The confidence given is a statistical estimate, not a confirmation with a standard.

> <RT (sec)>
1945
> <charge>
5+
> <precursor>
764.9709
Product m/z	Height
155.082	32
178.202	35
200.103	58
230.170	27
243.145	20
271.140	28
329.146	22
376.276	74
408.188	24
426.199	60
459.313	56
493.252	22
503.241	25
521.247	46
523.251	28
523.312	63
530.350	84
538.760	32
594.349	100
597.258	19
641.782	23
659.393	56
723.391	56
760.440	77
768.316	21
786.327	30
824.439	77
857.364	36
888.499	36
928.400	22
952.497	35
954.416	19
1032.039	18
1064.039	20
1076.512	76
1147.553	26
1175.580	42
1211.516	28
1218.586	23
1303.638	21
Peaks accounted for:
594.349 → y_3
530.350 → y_3-CH4SO
760.440 → y_5-CH4SO
824.439 → y_5
376.276 → y_1
523.312 → y_2
426.199 → b_5
200.103 → int. AAG
723.391 → y_4
459.313 → y_2-CH4SO
659.393 → y_4-CH4SO
521.247 → int. PASQH
888.499 → y_6-CH4SO
952.497 → y_6
1211.516 → b_14
271.140 → int. AAAG
523.251 → b_6
230.170 → intact tag
408.188 → b_5-H2O
329.146 → b_4
1064.039 → y_19++
1032.039 → y_19-CH4SO++
Putative IDs:
* SSGPPPPSGSSGSEAAAGAAAPASQHPATGTGAVQTEAM(+15.99)K(+229.16), probability 90%
PTMs: oxidation on M39 and a TMT 6/10/11-plex tag on K40
Theoretical neutral mass: 3819.8173 Da
Precursor error: +0.2 ppm
Intensity explained: 67%
Order taken from the database: S1-P4, P7-E14, A15-A21, P22-V34

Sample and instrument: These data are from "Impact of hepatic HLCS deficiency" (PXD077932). The sample originates from Mus musculus. Conditions of this sample: run type: fraction series; material: liver; genotype: Hlcs floxed; time: 24 h fasted; tmt mix: eGFP-injected control and iCre-injected Hlcs liver knockout; fraction: 3. The digest was prepared with trypsin. Mass spectrometer: Orbitrap Fusion Lumos. Fragmentation method: HCD.